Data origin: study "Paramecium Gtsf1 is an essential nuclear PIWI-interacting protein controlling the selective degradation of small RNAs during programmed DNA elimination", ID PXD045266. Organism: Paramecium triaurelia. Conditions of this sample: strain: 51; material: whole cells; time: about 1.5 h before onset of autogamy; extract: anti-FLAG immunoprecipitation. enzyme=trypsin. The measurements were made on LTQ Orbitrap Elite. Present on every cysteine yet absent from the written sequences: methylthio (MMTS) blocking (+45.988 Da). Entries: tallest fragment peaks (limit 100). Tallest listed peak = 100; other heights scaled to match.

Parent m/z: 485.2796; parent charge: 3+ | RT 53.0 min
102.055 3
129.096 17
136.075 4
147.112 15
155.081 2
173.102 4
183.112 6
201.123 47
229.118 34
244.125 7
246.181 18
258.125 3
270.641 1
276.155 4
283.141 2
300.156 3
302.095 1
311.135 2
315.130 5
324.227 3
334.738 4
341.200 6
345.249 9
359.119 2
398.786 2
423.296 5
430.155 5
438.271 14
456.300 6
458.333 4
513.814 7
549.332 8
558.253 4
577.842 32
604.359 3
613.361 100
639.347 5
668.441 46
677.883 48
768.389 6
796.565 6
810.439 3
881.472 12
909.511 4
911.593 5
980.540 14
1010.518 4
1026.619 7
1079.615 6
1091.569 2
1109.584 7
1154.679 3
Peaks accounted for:
147.112,y(1)
246.181,y(2)
345.249,y(3)
458.333,y(4)
334.738,y(6) 2+
796.565,y(7)
398.786,y(7) 2+
911.593,y(8)
456.300,y(8) 2+
1026.619,y(9)
513.814,y(9) 2+
549.332,y(10) 2+
1154.679,y(11)
577.842,y(11) 2+
613.361,y(12) 2+
677.883,y(13) 2+
229.118,b(2)
300.156,b(3)
1109.584,b(11)
604.359,y(12)-H2O 2+
1091.569,b(11)-H2O
201.123,a(2)
315.130,internal AGAD
324.227,internal PII
359.119,internal GADD
423.296,internal PIIV
102.055,immonium E
Likeliest peptide: VEAGADDKPIIVVK [50%]; or VEAGADDKPLIVVK [50%]
Precursor neutral mass: 1452.817 Da